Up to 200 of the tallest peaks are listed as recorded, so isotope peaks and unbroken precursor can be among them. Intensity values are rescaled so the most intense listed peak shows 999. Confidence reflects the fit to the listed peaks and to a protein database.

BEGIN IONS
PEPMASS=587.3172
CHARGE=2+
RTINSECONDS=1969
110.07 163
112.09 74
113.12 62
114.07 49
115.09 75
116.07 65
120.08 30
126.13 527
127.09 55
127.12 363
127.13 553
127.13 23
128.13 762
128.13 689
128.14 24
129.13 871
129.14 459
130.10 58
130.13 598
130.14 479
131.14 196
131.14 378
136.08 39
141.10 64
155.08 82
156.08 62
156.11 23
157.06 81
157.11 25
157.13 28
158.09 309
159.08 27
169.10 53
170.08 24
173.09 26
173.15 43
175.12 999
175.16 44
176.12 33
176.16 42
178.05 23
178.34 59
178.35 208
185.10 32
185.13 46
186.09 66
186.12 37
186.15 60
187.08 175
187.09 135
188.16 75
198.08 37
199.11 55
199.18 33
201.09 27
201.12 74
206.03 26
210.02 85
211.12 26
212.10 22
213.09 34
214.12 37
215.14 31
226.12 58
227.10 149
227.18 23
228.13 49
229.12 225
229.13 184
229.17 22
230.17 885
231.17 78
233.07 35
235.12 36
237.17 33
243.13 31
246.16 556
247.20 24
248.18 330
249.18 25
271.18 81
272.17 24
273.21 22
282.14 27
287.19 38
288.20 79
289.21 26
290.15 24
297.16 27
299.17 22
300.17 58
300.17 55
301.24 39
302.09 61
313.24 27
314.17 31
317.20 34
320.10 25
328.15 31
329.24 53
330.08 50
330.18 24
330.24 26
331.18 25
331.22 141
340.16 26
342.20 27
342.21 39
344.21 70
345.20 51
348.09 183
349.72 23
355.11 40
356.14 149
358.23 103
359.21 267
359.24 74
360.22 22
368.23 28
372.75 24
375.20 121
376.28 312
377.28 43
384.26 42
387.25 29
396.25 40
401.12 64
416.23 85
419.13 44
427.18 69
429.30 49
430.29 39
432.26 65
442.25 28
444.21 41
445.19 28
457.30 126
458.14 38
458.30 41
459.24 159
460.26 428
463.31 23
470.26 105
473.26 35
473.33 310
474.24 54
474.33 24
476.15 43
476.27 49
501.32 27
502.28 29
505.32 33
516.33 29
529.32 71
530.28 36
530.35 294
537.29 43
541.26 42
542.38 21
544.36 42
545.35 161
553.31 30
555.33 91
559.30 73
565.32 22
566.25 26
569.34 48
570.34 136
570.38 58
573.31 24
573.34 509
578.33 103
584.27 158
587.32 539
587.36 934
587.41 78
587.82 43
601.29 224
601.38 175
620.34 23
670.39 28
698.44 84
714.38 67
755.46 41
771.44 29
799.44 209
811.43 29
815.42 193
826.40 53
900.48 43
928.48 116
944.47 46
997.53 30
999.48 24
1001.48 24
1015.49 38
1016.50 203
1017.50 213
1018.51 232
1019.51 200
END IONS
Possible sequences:
- [+229.1629]-ETIPEEAR, 99%
Molecular formula: C47[13C]4H85N12[15N]O18; Error: -3.5 ppm; Share of listed intensity explained: 54%; Bonds covered: 7 of 7; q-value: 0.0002; Protein: B-cell lymphoma 6 protein (BCL6, P41182); Taxon: Homo sapiens; Neutral mass: 1172.620 Da
Assigned peaks:
112.09,immonium R-17
126.13,reporter
127.12,reporter
127.13,reporter
127.13,reporter
128.13,reporter
128.13,reporter
128.14,reporter
129.13,reporter
129.14,reporter
130.13,reporter
130.14,reporter
131.14,reporter
131.14,reporter
157.11,y1-18
158.09,y1-17
175.12,y1
176.12,y1 M+1
229.13,y2-17
230.17,tag ion
231.17,tag ion M+1
246.16,y2
331.22,a1
356.14,internal PEE
359.21,b1
360.22,b1 M+1
375.20,y3
427.18,internal PEEA
432.26,a2
442.25,b2-18
460.26,b2
545.35,a3
555.33,b3-18
573.34,b3
584.27,y5-17
587.32,precursor(2+)
587.82,precursor(2+) M+1
601.29,y5
670.39,b4
714.38,y6
771.44,a5
799.44,b5
815.42,y7
900.48,a6
928.48,b6

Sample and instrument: Species in the dataset: Homo sapiens and Mus musculus. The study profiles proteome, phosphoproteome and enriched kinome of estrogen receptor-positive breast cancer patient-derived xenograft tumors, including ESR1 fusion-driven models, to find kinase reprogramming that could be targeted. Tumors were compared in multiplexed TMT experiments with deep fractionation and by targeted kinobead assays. Sample conditions: material: patient-derived xenograft tumor; clinical group: ER-positive breast cancer; fraction: 04. Proteolysis: trypsin. Instrument: LTQ Orbitrap, HCD.